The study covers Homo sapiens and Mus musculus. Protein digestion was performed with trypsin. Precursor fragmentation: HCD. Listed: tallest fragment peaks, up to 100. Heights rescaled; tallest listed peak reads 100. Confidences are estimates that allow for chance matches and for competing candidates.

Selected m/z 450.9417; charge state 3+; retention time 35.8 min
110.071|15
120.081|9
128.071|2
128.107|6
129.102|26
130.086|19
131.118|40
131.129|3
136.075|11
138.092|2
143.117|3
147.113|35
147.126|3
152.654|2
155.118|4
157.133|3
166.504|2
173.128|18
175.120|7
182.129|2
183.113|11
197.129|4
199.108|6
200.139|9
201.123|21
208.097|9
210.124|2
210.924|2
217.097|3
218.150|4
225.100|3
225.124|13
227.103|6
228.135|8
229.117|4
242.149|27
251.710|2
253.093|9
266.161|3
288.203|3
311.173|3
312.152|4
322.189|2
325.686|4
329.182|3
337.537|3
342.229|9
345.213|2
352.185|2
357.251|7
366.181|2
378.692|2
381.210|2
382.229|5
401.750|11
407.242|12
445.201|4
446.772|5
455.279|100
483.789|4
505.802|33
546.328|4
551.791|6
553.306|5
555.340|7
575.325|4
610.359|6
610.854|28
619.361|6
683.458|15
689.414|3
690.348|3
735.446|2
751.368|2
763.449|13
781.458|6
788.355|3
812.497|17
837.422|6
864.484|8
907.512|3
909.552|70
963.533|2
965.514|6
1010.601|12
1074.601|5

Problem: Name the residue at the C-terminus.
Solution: K, lysine.

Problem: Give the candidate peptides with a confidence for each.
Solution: LQVTPEGRIPLK, confident

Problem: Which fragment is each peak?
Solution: 129.102 -> y1-H2O, 130.086 -> y1-NH3, 147.113 -> y1, 173.128 -> VT-CO internal, 183.113 -> VT-H2O internal, 199.108 -> TP internal, 200.139 -> QV-CO internal, 201.123 -> VT internal, 225.124 -> b2-NH3, 227.103 -> PE internal, 228.135 -> QV internal, 242.149 -> b2, 311.173 -> QVT-H2O internal, 329.182 -> QVT internal, 337.537 -> y9 3+, 342.229 -> y6 2+, 357.251 -> y3, 446.772 -> y8-NH3 2+, 455.279 -> y8 2+, 505.802 -> y9 2+, 546.328 -> y10-H2O 2+, 553.306 -> PEGRI internal, 555.340 -> y10 2+, 610.359 -> y11-H2O 2+, 610.854 -> y11-NH3 2+, 619.361 -> y11 2+, 683.458 -> y6, 812.497 -> y7, 909.552 -> y8, 1010.601 -> y9, 1074.601 -> b10-NH3